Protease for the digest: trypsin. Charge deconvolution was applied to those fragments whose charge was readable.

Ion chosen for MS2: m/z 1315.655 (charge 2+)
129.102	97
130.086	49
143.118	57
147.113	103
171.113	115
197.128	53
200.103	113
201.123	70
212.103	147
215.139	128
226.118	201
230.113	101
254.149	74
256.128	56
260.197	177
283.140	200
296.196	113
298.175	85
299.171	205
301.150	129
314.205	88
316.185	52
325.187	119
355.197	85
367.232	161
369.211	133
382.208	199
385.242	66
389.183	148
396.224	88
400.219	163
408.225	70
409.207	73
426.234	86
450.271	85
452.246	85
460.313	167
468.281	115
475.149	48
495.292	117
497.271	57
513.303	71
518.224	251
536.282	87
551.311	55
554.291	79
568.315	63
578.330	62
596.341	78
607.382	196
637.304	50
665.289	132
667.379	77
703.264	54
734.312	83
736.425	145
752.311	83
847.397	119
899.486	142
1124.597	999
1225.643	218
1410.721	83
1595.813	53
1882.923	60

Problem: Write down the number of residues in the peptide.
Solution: The peptide is 24 residues long.

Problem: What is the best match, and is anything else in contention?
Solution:
1) VAQTLTATADTM[Oxidation]NATPQYEFSILK: 0.99

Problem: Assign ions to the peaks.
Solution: 147.113 [y1], 260.197 [y2], 460.313 [y4], 607.382 [y5], 736.425 [y6], 899.486 [y7], 1124.597 [y9], 1225.643 [y10], 1410.721 [y12], 171.113 [b2], 299.171 [b3], 400.219 [b4], 513.303 [b5], 129.102 [y1-H2O], 130.086 [y1-NH3], 382.208 [b4-H2O], 495.292 [b5-H2O], 596.341 [b6-H2O], 667.379 [b7-H2O], 143.118 [a2], 197.128 [internal-TL-H2O], 200.103 [internal-AQ], 201.123 [internal-SI], 212.103 [internal-QT-H2O], 215.139 [internal-TL], 226.118 [internal-PQ], 230.113 [internal-QT], 283.140 [internal-AQT-H2O], 296.196 [internal-SIL-H2O], 298.175 [internal-TLT-H2O], 301.150 [internal-AQT], 314.205 [internal-SIL], 316.185 [internal-TLT], 389.183 [internal-PQY], 518.224 [internal-PQYE], 665.289 [internal-PQYEF]

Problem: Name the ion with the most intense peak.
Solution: m/z 1124.597 = y9; the last 9 residues (PQYEFSILK), charge 1+.

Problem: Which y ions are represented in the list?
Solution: y1, y2, y4, y5, y6, y7, y9, y10 and y12.

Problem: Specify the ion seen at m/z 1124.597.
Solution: m/z 1124.597 is due to y9, that is, the last 9 residues (PQYEFSILK), charge 1+.

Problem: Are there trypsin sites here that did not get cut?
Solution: Missed cleavages: none.